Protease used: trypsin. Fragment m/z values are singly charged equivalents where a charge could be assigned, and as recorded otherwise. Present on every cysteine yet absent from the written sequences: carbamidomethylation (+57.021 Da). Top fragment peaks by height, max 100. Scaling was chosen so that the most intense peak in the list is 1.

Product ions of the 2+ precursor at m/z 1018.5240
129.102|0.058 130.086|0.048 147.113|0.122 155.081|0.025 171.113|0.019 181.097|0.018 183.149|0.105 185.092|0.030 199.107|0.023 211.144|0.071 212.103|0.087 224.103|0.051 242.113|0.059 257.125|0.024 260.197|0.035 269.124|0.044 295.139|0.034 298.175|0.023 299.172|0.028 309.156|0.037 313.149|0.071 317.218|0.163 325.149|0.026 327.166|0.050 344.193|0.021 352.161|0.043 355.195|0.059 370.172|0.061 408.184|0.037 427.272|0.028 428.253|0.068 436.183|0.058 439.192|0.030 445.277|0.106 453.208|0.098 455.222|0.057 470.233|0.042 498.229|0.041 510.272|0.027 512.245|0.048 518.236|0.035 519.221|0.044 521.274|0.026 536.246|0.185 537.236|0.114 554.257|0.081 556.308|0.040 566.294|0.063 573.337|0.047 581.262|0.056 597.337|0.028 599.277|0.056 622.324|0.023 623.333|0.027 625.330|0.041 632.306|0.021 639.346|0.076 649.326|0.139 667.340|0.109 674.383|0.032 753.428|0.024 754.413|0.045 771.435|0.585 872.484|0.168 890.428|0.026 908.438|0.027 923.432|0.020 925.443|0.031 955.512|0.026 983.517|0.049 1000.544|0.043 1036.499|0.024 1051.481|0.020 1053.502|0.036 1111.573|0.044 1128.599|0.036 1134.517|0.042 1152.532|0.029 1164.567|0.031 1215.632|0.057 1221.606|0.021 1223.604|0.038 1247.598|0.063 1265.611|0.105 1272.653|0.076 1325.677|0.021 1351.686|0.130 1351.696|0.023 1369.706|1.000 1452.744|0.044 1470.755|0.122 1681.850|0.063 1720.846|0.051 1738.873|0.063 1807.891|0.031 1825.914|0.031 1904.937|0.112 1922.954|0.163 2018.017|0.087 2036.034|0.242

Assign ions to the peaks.
y(1)-H2O: 129.102
y(1)-NH3: 130.086
y(1): 147.113
GP internal: 155.081
GI internal: 171.113
TP-H2O internal: 181.097
a(2): 183.149
PS internal: 185.092
TP internal: 199.107
b(2): 211.144
PN internal: 212.103
PSG-H2O internal: 224.103
PSG internal: 242.113
QQ internal: 257.125
y(2): 260.197
GPN internal: 269.124
PNT-H2O internal: 295.139
b(3): 298.175
QGI internal: 299.172
QTP-H2O internal: 309.156
PNT internal: 313.149
y(3): 317.218
QTP internal: 327.166
b(4): 355.195
GPNT internal: 370.172
y(4)-NH3: 428.253
y(4): 445.277
PSGPN internal: 453.208
QQTP internal: 455.222
PGSQQ internal: 498.229
PTQQG internal: 512.245
PSGPNT internal: 554.257
y(5)-NH3: 556.308
b(6): 566.294
y(5): 573.337
PGSQQT internal: 599.277
PTQQGI internal: 625.330
a(7): 639.346
b(7)-H2O: 649.326
b(7): 667.340
y(6): 674.383
y(7)-H2O: 753.428
y(7)-NH3: 754.413
y(7): 771.435
y(8): 872.484
b(10)-H2O: 890.428
b(10): 908.438
y(9)-NH3: 983.517
y(9): 1000.544
b(11): 1036.499
y(10)-NH3: 1111.573
y(10): 1128.599
b(12): 1164.567
y(11): 1215.632
b(13)-H2O: 1247.598
b(13): 1265.611
y(12): 1272.653
y(13)-H2O: 1351.696
y(13): 1369.706
y(14)-H2O: 1452.744
y(14): 1470.755
y(16): 1681.850
y(17)-H2O: 1720.846
y(17): 1738.873
y(18)-H2O: 1807.891
y(18): 1825.914
y(19)-H2O: 1904.937
y(19): 1922.954
parent: 2036.034

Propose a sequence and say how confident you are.
IPSGPNTPGSQQTPTQQGIK (prob. 0.99)

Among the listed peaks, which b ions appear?
b2, b3, b4, b6, b7, b10, b11, b12 and b13.

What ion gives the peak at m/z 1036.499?
m/z 1036.499 is identified as b(11), representing the first 11 residues (IPSGPNTPGSQ), charge 1+.